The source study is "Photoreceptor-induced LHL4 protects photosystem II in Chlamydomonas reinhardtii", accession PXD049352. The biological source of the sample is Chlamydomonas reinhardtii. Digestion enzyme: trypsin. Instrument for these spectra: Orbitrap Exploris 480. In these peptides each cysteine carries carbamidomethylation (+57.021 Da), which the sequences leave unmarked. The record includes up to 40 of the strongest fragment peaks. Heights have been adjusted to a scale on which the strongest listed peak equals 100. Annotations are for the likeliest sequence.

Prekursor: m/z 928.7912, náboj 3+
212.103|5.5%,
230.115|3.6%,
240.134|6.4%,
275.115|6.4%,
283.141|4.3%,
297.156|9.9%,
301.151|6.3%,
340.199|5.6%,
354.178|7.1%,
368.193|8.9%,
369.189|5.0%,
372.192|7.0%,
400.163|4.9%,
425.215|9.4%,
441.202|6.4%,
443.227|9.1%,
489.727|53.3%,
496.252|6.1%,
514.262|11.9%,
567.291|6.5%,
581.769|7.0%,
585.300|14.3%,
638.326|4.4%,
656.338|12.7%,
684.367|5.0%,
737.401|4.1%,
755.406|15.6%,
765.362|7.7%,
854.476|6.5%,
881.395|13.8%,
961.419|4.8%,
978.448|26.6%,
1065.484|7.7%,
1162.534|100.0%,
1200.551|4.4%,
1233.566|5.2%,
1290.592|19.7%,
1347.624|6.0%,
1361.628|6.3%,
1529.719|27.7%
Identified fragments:
881.395	y8
441.202	y8 2+
978.448	y9
489.727	y9 2+
1065.484	y10
1162.534	y11
581.769	y11 2+
1233.566	y12
1290.592	y13
1361.628	y14
1529.719	y16
765.362	y16 2+
230.115	b3
301.151	b4
372.192	b5
443.227	b6
514.262	b7
585.300	b8
656.338	b9
755.406	b10
854.476	b11
961.419	y9-NH3
212.103	b3-H2O
283.141	b4-H2O
354.178	b5-H2O
425.215	b6-H2O
496.252	b7-H2O
567.291	b8-H2O
638.326	b9-H2O
737.401	b10-H2O
240.134	PAA internal
297.156	PAAG internal
368.193	PAAGA internal
Peptide matches:
  ASAAAAAAAVVQSWPAAGAPSPPSGASCFR | 99%
Modified residues: only the fixed ones
Elemental formula: C121H186N36O38S
Matched intensity: 92%
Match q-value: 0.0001
Source protein: EGF-like domain-containing protein (CHLRE_15g635950v5, A0A2K3CWF9)
Protein positions: 363-392
Measured neutral mass: 2783.352 Da
Residues whose order the peaks leave open: A1-A3, Q12-W14, P15-A16, P23-R30